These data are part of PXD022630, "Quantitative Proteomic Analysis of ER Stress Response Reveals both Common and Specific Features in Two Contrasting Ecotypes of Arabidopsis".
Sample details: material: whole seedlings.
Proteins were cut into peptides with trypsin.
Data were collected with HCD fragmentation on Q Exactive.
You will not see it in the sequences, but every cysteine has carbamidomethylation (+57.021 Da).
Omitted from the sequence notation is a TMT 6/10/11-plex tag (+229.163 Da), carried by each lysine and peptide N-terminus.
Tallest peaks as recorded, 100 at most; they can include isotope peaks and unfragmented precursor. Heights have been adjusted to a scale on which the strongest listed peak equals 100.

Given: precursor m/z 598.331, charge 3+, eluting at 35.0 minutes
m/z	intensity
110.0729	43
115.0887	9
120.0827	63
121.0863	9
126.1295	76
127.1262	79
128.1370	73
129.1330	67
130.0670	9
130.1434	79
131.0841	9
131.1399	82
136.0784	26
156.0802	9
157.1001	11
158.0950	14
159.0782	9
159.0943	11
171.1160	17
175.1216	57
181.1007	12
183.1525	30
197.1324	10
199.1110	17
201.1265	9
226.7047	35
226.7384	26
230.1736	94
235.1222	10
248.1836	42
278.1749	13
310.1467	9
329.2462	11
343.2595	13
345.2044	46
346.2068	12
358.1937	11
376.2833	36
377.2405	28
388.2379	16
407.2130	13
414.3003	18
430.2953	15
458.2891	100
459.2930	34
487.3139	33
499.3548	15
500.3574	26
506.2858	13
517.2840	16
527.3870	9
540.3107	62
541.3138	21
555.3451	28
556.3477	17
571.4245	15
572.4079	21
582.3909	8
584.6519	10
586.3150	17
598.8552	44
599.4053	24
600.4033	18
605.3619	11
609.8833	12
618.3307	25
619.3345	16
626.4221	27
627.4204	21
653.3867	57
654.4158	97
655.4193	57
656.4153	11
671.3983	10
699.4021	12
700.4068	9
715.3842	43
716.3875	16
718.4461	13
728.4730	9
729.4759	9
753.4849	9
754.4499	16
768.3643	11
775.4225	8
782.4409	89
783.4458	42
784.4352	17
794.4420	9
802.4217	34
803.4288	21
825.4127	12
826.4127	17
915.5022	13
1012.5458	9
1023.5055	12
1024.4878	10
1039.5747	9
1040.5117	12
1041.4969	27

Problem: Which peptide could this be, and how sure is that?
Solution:
  DLPVVGGTGDFVMTR (confidence 99%)

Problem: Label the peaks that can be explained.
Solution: 120.0827 -> imm(F), 121.0863 -> imm(F) isotope, 126.1295 -> tag reporter, 127.1262 -> tag reporter, 128.1370 -> tag reporter, 129.1330 -> tag reporter, 130.1434 -> tag reporter, 131.1399 -> tag reporter, 158.0950 -> y1-NH3, 175.1216 -> y1, 230.1736 -> whole tag, 345.2044 -> b1, 346.2068 -> b1 isotope, 407.2130 -> y3, 430.2953 -> a2, 458.2891 -> b2, 459.2930 -> b2 isotope, 506.2858 -> y4, 555.3451 -> b3, 556.3477 -> b3 isotope, 626.4221 -> a4, 627.4204 -> a4 isotope, 654.4158 -> b4, 655.4193 -> b4 isotope, 656.4153 -> b4 2nd isotope, 753.4849 -> b5, 825.4127 -> y7, 1040.5117 -> y10